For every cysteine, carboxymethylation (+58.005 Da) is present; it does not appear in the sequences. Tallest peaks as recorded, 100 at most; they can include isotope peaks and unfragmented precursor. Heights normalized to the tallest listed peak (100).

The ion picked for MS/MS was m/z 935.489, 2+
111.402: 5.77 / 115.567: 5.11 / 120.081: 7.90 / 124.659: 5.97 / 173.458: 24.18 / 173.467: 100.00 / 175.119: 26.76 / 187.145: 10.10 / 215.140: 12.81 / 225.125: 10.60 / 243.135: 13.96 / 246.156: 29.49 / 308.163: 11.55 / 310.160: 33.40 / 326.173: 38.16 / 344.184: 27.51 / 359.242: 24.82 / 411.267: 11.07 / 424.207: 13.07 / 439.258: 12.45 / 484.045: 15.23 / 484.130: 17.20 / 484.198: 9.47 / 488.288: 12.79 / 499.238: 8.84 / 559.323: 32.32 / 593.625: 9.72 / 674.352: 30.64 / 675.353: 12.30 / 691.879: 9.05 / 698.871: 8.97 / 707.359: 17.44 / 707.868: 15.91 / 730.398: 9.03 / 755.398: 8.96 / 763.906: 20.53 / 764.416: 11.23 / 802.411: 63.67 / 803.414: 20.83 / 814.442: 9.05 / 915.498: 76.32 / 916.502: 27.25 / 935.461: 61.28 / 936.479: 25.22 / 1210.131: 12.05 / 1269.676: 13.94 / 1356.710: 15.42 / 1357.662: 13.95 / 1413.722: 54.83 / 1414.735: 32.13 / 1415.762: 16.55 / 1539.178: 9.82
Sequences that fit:
1. ELTIGSK(bio)LQDAEIAR (very likely, 90%)
Mods: biotinylation on K7
Calculated mass: 1868.9666 Da
From protein: Protein S100-A6 (S100A6, P06703)
Organism: Homo sapiens
Measured neutral mass: 1868.963 Da
Stretches of unproven order: E1-L2
Fragment matches: 175.119 y1, 246.156 y2, 359.242 y3, 488.288 y4, 559.323 y5, 674.352 y6, 802.411 y7, 915.498 y8, 1269.676 y9, 1356.710 y10, 1413.722 y11, 707.359 y11^2+, 763.906 y12^2+, 814.442 y13^2+, 243.135 b2, 344.184 b3, 755.398 y12-NH3^2+, 225.125 b2-H2O, 326.173 b3-H2O, 439.258 b4-H2O, 215.140 a2, 499.238 GSK(bio) internal, 675.353 y6 iso1, 803.414 y7 iso1, 916.502 y8 iso1, 1414.735 y11 iso1

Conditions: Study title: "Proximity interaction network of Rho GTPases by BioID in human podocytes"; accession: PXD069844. Organism(s): Homo sapiens. BioID proximity labelling in immortalized human podocytes with BirA-tagged RhoA, Rac1 and Cdc42 baits. Baits cover wild-type, nucleotide-free and constitutively active forms to map interactors of each nucleotide state. Recorded for this sample: material: immortalized podocytes, streptavidin pulldown; treatment: BioID bait Rac1; genotype: wild type. The sample was digested using trypsin. Data were collected on Orbitrap Fusion.